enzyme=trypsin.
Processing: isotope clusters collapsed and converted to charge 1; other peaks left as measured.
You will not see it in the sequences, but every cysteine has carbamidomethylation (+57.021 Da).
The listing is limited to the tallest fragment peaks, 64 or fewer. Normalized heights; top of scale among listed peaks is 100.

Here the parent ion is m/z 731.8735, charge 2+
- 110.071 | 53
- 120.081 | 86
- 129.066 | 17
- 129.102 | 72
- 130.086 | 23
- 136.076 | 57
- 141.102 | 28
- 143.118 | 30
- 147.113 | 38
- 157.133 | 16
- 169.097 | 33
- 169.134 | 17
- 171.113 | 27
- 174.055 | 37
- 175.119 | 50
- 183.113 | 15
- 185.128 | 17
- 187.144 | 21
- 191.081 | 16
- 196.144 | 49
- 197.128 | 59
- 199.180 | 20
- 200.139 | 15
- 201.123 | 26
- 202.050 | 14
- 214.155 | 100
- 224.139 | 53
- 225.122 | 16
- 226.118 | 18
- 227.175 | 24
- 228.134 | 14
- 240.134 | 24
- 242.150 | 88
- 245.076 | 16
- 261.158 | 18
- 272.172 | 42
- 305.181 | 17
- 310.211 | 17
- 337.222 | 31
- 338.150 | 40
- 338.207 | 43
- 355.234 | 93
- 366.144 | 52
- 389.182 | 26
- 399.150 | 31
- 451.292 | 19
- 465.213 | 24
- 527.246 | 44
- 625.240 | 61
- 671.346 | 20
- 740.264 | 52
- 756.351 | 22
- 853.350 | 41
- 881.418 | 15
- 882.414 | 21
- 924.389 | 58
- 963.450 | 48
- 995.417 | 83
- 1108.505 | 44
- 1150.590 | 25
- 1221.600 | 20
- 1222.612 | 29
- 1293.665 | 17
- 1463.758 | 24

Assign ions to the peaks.
147.113 y1 +K, 305.181 y3 +SA, 465.213 y4 +C, 625.240 y5 +C, 740.264 y6 +D, 853.350 y7 +I, 924.389 y8 +A, 995.417 y9 +A, 1108.505 y10 +L, 1221.600 y11 +L, 242.150 b2 +QL, 355.234 b3 +L, 129.102 y1-H2O, 130.086 y1-NH3, 200.139 y2-H2O, 201.123 y2-NH3, 224.139 b2-H2O, 225.122 b2-NH3, 337.222 b3-H2O, 338.207 b3-NH3, 451.292 b4-NH3, 214.155 a2, 157.133 int LA-CO, 185.128 int LA, 199.180 int LL-CO, 227.175 int LL, 1222.612 y11 iso1

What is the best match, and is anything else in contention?
QLLLAAIDCCSAK [99%]

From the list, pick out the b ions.
b2 and b3.

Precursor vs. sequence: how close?
Since the calculated m/z is 731.8733, the error works out to +0.3 ppm.

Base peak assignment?
m/z 214.155, ion a2, the first 2 residues (QL), charge 1+, minus CO.